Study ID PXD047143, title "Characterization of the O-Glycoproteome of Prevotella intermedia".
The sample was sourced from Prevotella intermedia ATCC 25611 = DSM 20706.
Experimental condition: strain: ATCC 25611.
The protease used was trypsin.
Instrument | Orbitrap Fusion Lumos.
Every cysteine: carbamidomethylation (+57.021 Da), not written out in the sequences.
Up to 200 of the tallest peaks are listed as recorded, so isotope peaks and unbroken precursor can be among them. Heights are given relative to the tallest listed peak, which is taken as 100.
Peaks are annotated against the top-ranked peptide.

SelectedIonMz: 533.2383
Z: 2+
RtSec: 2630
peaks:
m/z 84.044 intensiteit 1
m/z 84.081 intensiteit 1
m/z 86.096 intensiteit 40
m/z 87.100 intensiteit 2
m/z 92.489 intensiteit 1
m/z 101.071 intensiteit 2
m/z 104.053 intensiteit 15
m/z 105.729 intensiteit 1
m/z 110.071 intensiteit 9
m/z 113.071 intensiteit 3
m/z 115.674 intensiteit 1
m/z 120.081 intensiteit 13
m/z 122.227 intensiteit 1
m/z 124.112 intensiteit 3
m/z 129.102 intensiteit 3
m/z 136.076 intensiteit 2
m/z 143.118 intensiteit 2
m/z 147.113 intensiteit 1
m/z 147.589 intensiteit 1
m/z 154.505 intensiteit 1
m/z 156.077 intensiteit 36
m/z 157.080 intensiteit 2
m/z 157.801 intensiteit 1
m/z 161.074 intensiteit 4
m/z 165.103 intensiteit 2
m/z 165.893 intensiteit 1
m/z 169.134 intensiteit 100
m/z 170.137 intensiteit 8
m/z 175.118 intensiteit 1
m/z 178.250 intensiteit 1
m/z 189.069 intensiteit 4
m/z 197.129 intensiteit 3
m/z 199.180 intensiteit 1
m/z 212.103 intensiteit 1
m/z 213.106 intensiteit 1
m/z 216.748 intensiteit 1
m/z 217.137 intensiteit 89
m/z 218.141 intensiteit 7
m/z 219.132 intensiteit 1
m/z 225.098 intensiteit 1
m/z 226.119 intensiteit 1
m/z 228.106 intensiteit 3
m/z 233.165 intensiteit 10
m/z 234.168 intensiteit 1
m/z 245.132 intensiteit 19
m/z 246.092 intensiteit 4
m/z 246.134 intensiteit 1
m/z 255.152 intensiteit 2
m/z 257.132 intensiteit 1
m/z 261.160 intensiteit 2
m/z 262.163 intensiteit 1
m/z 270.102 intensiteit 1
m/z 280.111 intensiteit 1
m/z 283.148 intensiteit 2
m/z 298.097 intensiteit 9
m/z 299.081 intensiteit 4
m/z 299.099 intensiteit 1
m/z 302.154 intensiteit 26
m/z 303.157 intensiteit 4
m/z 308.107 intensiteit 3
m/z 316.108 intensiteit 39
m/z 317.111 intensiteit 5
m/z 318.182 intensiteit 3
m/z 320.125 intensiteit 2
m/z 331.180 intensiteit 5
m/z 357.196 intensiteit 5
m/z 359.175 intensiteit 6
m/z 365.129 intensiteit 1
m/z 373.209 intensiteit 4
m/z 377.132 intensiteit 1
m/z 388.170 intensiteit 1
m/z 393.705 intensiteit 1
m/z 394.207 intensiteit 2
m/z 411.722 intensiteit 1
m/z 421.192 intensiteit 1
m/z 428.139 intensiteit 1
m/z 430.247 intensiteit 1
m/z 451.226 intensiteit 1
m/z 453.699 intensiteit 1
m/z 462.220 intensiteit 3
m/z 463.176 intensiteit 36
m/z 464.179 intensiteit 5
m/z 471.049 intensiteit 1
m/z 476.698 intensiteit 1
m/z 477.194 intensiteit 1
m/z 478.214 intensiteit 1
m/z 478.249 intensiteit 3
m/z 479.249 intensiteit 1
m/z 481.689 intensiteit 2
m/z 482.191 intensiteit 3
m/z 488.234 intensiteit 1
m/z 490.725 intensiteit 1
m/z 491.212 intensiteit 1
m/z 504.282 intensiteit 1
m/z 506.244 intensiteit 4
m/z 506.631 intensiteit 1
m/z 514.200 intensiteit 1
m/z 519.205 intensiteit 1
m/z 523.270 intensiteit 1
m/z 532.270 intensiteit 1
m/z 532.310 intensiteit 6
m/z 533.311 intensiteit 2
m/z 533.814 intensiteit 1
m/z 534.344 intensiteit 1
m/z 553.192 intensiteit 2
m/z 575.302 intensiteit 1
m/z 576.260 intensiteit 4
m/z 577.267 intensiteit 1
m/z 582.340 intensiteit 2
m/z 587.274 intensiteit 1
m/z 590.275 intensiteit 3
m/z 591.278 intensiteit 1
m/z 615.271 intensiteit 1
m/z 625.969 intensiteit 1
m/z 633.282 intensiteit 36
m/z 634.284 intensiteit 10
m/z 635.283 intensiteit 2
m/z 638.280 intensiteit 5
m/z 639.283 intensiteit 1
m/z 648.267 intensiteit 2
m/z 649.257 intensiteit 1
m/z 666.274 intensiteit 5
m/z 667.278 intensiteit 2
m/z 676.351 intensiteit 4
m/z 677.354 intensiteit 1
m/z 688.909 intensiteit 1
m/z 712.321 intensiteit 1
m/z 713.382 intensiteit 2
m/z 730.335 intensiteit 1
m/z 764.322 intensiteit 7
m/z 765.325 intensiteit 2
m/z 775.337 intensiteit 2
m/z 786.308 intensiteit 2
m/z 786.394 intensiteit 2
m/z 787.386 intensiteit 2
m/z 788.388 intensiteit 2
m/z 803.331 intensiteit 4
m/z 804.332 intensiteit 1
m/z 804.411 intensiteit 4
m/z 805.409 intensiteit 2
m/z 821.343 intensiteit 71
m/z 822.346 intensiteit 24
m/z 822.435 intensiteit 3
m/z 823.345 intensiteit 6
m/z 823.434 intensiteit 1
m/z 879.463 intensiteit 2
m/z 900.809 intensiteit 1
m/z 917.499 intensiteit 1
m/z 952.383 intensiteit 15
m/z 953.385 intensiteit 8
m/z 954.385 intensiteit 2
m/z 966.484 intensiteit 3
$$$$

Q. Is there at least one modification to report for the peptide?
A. No, none to report.

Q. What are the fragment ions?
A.
* 156.08 = y1
* 316.11 = y2
* 463.18 = y3
* 576.26 = y4
* 633.28 = y5
* 764.32 = y6
* 821.34 = y7
* 952.38 = y8
* 476.70 = y8 2+
* 245.13 = b2
* 302.15 = b3
* 298.10 = y2-H2O
* 217.14 = a2
* 161.07 = internal MG-CO
* 189.07 = internal MG
* 233.17 = internal IF-CO
* 246.09 = internal GMG
* 261.16 = internal IF
* 280.11 = internal FC-CO
* 308.11 = internal FC
* 318.18 = internal GIF
* 359.18 = internal GMGI
* 377.13 = internal MGMG
* 421.19 = internal IFC
* 478.21 = internal GIFC
* 86.10 = imm L/I
* 104.05 = imm M
* 110.07 = imm H
* 120.08 = imm F
* 87.10 = imm L/I M+1
* 157.08 = y1 M+1
* 218.14 = a2 M+1
* 234.17 = internal IF-CO M+1
* 246.13 = b2 M+1
* 299.10 = y2-H2O M+1
* 303.16 = b3 M+1
* 317.11 = y2 M+1
* 464.18 = y3 M+1
* 577.27 = y4 M+1
* 634.28 = y5 M+1
* 635.28 = y5 M+2
* 765.33 = y6 M+1
* 822.35 = y7 M+1
* 823.35 = y7 M+2
* 953.39 = y8 M+1
* 954.39 = y8 M+2

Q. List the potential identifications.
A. LMGMGIFCH 99%